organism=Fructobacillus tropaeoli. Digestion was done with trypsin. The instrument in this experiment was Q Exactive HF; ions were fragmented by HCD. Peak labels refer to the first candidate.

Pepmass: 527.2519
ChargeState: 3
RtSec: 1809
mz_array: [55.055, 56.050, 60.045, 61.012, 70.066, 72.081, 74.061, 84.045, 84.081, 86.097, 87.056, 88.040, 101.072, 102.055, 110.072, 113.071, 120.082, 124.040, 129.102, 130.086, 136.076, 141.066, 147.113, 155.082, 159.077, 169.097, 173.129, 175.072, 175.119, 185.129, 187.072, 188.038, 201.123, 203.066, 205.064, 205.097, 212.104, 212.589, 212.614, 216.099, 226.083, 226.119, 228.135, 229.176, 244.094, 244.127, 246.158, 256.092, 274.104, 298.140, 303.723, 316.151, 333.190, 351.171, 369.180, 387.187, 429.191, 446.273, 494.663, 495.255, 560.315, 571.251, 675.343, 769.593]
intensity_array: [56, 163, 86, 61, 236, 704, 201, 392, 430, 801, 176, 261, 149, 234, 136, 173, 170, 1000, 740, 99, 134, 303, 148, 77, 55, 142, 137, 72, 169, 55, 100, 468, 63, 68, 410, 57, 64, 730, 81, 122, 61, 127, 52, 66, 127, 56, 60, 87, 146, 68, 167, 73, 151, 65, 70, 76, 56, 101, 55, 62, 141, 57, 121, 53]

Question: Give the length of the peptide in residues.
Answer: Residues: 15.

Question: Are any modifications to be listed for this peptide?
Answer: Yes (oxidation on M2).

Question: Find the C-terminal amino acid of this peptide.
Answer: Arginine, R.

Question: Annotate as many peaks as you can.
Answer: 60.05 = imm. S; 84.08 = imm. K-NH3; 86.10 = imm. L/I; 87.06 = imm. N; 88.04 = imm. D; 141.07 = b2-CH4SO; 175.12 = y1; 205.06 = b2; 212.10 = b3-CH4SO; 246.16 = y2; 333.19 = y3; 446.27 = y4; 495.26 = y9++; 560.32 = y5; 675.34 = y6

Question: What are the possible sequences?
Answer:
- GM[Oxidation]ADSLADKDNLSAR (confidence 99%)